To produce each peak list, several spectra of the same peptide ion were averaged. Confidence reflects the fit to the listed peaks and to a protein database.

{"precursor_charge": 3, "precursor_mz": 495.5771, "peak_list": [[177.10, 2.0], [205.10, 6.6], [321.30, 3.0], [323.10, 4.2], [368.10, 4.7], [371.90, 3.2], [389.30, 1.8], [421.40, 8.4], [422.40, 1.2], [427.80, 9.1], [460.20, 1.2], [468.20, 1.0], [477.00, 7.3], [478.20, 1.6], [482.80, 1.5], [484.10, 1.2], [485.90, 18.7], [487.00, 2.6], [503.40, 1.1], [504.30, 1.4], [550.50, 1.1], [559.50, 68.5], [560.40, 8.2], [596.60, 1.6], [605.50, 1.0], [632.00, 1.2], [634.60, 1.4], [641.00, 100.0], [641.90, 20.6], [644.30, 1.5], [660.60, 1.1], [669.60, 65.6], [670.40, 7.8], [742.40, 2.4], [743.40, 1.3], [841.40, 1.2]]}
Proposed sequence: FGYFEVTHDITR
Estimated confidence: high
Protein's organism: Rattus norvegicus
Order not shown by the fragments: H8-R12
Marked peaks: 205.10 [b2]; 321.30 [y5^2]; 368.10 [b3]; 371.90 [y6^2]; 421.40 [y7^2]; 427.80 [y10^3]; 477.00 [y8-18^2]; 485.90 [y8^2]; 559.50 [y9^2]; 641.00 [y10^2]; 669.60 [y11^2]; 742.40 [y6]

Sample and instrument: The sample originates from Rattus norvegicus. Fragmentation by CID. Fragments were measured at unit resolution, so match them within 0.5 m/z.